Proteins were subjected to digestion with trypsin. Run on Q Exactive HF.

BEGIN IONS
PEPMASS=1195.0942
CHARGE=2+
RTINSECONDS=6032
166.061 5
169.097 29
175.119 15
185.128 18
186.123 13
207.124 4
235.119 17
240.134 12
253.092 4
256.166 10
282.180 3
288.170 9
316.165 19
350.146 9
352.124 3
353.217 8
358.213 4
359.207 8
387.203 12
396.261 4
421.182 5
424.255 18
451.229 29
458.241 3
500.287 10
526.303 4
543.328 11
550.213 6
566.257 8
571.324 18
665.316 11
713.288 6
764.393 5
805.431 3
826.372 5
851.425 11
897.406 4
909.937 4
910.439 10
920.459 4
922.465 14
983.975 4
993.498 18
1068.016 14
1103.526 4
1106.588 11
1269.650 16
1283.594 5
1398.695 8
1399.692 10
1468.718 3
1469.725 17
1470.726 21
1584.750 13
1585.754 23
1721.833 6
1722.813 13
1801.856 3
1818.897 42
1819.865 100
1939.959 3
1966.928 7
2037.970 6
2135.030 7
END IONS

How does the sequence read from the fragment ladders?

The precursor is at m/z 1195.0942, its charge is 2+, and its neutral mass is 2388.174 Da.

Reading the y ions from the C-terminus, with water plus a proton (19.018) as the start:
y1 175.119: +156.101 = R
y3 451.229: +276.110 = maybe E + F; order not shown
y4 566.257: +115.028 = D
y5 665.316: +99.059 = V
y6 764.393: +99.077 = V
y7 851.425: +87.032 = S
y8 922.465: +71.040 = A
y9 993.498: +71.033 = A
y10 1106.588: +113.090 = L/I
y11 1269.650: +163.062 = Y
y12 1398.695: +129.045 = E
y13 1469.725: +71.030 = A
y14 1584.750: +115.025 = D
Last y ion to MH+: 804.43 = residues left unassigned

b ladder, starting at 1.007 for a proton, read from the N-terminus:
b2 185.128: +184.121 = maybe A + L/I; order not shown
b3 256.166: +71.038 = A
b4 353.217: +97.051 = P
b5 424.255: +71.038 = A
b6 571.324: +147.069 = F
b8 805.431: +234.107 = maybe A + Y, or F + S, or H + P; order not shown
b9 920.459: +115.028 = D
b 1283.594: +363.135 = residues left unassigned

That gives [184.121]APAF[234.107]DAEYLAASVVD[276.110]R; these steps do not settle the rest. Any L could be I.

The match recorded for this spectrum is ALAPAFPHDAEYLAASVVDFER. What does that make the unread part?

- AL: calculated 184.121, observed 184.121
- PH: calculated 234.112, observed 234.107
- FE: calculated 276.111, observed 276.110
The peptide's calculated mass is 2388.175 Da.

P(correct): 99%
Peaks accounted for: 175.119 -> y1 | 451.229 -> y3 | 566.257 -> y4 | 665.316 -> y5 | 764.393 -> y6 | 851.425 -> y7 | 922.465 -> y8 | 993.498 -> y9 | 1106.588 -> y10 | 1269.650 -> y11 | 1398.695 -> y12 | 1469.725 -> y13 | 1584.750 -> y14 | 909.937 -> y16++ | 185.128 -> b2 | 256.166 -> b3 | 353.217 -> b4 | 424.255 -> b5 | 571.324 -> b6 | 805.431 -> b8 | 920.459 -> b9 | 1283.594 -> b12 | 1801.856 -> y16-NH3 | 396.261 -> a5 | 543.328 -> a6 | 169.097 -> internal AP | 207.124 -> internal PH-CO | 235.119 -> internal PH | 240.134 -> internal APA | 253.092 -> internal HD | 282.180 -> internal LAP | 316.165 -> internal PAF | 350.146 -> internal PHD | 387.203 -> internal APAF | 421.182 -> internal PHDA | 713.288 -> internal PHDAEY | 1399.692 -> y12 isotope | 1470.726 -> y13 isotope | 1585.754 -> y14 isotope